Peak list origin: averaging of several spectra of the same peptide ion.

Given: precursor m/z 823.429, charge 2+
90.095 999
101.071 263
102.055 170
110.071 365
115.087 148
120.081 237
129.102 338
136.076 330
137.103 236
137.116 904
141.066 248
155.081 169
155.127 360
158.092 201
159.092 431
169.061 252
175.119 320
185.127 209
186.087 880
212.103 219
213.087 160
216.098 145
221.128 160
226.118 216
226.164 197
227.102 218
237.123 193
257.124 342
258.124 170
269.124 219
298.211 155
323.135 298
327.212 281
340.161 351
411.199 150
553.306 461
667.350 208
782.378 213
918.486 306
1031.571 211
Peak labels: y1+ (155.127), y2+ (226.164), y3+ (327.212), y5+ (553.306), y6+ (667.350), y7+ (782.378), y8+ (918.486), y9+ (1031.571), b2+ (186.087), b3+ (257.124), y1-H2O+ (137.116), b2-NH3+ (169.061), b4-H2O+ (340.161), b5-H2O+ (411.199), a2+ (158.092), int. NP (212.103), int. PE (227.102), int. AW (258.124), Imm-E (102.055), Imm-W (159.092)
Best candidate: ANATAWLK(+8.01)DNPETAK(+8.01)
How sure: secure
Alternatives: none in contention
Theoretical neutral mass: 1644.8442 Da; Organism: Escherichia coli

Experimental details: The analysed material came from Escherichia coli. Tandem mass spectra were obtained by HCD.